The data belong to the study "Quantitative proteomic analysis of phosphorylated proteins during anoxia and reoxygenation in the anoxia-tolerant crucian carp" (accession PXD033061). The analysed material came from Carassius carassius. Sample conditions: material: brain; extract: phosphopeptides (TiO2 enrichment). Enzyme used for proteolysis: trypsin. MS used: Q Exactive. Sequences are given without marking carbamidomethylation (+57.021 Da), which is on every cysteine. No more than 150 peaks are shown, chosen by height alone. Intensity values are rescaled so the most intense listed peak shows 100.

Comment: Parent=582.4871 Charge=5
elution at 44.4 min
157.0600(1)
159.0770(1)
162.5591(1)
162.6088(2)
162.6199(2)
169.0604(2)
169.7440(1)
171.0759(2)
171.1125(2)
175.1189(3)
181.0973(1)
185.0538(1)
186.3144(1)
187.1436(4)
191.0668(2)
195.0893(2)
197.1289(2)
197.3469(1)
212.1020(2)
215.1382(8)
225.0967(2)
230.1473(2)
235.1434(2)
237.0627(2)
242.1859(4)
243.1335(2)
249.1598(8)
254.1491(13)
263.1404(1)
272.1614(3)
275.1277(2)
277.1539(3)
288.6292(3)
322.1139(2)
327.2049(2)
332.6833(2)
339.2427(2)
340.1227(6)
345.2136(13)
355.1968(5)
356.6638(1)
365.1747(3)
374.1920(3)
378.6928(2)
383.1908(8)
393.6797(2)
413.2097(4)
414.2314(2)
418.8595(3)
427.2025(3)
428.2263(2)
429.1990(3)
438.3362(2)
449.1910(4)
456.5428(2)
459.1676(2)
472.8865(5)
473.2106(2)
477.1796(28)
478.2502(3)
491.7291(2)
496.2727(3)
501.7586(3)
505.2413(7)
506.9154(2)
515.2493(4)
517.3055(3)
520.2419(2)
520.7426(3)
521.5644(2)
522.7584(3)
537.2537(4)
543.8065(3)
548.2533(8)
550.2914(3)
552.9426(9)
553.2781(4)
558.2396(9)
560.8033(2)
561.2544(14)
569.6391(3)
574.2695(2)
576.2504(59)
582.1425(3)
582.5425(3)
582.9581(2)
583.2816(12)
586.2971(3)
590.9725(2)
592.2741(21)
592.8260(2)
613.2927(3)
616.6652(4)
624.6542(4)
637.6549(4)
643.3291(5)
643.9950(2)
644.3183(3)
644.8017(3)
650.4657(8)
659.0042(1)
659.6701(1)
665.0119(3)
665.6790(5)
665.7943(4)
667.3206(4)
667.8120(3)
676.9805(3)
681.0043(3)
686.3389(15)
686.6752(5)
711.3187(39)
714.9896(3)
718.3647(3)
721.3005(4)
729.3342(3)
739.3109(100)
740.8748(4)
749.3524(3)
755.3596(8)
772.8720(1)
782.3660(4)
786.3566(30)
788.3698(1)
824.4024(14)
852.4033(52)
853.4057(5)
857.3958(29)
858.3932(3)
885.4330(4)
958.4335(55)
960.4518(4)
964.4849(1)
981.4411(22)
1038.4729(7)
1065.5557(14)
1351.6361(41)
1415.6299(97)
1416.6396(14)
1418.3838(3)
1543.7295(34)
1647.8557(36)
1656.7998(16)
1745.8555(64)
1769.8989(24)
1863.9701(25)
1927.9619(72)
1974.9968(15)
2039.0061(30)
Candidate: SDHHVYLEGTLLKPNM[Oxidation]VTAGHSCPTK (high)
PTMs: oxidation on M16 | Formula: C125H198N36O40S2 | Mass error: -0.6 ppm | Matched intensity: 74% | Backbone bonds with an ion: 18 of 25 | Precursor neutral mass: 2907.399 Da | Termini: one end was not made by the enzyme | Residues whose order the peaks leave open: S1-H3, P14-V17, P24-K26
Fragment assignments:
159.0770: internal-GT
185.0538: b2-H2O
187.1436: internal-TL-CO
197.1289: internal-TL-H2O
212.1020: internal-PN
215.1382: internal-TL
225.0967: internal-HS
230.1473: y2-H2O
235.1434: internal-VY-CO
242.1859: internal-LK
243.1335: internal-LE
249.1598: internal-YL-CO
254.1491: internal-GTL-H2O
263.1404: internal-VY
272.1614: internal-GTL
277.1539: internal-YL
288.6292: b5 2+
322.1139: b3-H2O
327.2049: y3-H2O
340.1227: b3
345.2136: y3
365.1747: y6 2+
374.1920: internal-HHV
393.6797: y7 2+
429.1990: y8 2+
449.1910: a4
459.1676: b4-H2O
477.1796: b4
505.2413: y4
515.2493: y14 3+
520.2419: y10-H2O 2+
520.7426: y10-NH3 2+
537.2537: internal-HHVY
548.2533: a5
552.9426: y15 3+
553.2781: y15 3+ 13C
558.2396: b5-H2O
561.2544: b10-H2O 2+
574.2695: y5-H2O
576.2504: b5
592.2741: y5
643.3291: y18 3+
686.3389: y19 3+
686.6752: y19 3+ 13C
711.3187: y6-H2O
721.3005: b6-H2O
729.3342: y6
739.3109: b6
786.3566: y7
824.4024: a7
852.4033: b7
853.4057: b7 13C
857.3958: y8
858.3932: y8 13C
958.4335: y9
964.4849: y18 2+
981.4411: b8
1038.4729: b9
1351.6361: y13-CH4SO
1415.6299: y13
1416.6396: y13 13C
1543.7295: y14
1656.7998: y15
1769.8989: y16
1863.9701: y18-CH4SO
1927.9619: y18
2039.0061: y19-H2O